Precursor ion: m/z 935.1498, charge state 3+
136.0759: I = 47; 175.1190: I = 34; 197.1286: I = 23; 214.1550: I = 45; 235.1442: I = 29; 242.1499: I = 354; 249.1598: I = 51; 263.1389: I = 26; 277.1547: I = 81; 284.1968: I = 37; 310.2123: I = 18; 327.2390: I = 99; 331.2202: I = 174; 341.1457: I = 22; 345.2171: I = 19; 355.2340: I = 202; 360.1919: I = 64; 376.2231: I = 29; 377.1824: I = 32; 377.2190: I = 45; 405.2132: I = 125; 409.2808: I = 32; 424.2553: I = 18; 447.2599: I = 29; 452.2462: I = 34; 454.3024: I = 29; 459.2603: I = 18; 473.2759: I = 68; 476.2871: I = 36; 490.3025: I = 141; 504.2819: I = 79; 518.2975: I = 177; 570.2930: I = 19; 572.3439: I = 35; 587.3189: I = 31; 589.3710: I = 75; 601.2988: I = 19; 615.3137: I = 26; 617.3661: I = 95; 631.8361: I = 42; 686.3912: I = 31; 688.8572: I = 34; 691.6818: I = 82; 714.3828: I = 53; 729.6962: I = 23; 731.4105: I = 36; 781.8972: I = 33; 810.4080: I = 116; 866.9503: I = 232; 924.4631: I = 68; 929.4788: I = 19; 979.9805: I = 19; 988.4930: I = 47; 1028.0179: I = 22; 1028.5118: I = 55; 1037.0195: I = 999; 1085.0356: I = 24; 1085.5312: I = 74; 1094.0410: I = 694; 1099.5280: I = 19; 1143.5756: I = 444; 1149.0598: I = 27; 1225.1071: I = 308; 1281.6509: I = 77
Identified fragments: 136.0759 imm(Y), 175.1190 y1, 214.1550 a3, 235.1442 internal YV-CO, 242.1499 b3, 249.1598 internal LY-CO, 263.1389 internal YV, 277.1547 internal LY, 284.1968 internal GIL, 327.2390 a4, 331.2202 y2, 341.1457 internal PQD, 355.2340 b4, 360.1919 internal PYV, 376.2231 internal LYV, 377.1824 internal YVN, 447.2599 internal GILY, 452.2462 y7++, 490.3025 a5, 518.2975 b5, 589.3710 a6, 617.3661 b6, 631.8361 y10++, 688.8572 y11++, 714.3828 b7-NH3, 731.4105 b7, 781.8972 y12++, 810.4080 y13++, 866.9503 y14++, 924.4631 y15++, 929.4788 parent-NH3+++, 979.9805 y16-NH3++, 988.4930 y16++, 1028.0179 y17-H2O++, 1028.5118 y17-NH3++, 1037.0195 y17++, 1085.0356 y18-H2O++, 1085.5312 y18-NH3++, 1094.0410 y18++, 1143.5756 y19++, 1225.1071 y20++, 1281.6509 y21++
Top candidate: AGILYVNPQDLGWNPYVASWIDRR
Match confidence: firm
Mods: none
Calculated monoisotopic mass: 2802.4242 Da
Matched intensity: 87%
Bond coverage: 15 of 23
Residues whose order the peaks leave open: A1-I3, P15-V17, A18-D22

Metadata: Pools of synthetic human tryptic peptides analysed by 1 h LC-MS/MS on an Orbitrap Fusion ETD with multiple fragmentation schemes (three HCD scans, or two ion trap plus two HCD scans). Sample details: run type: standard. MS/MS fragmentation: HCD. No biological sample was used; the peptides were synthesised.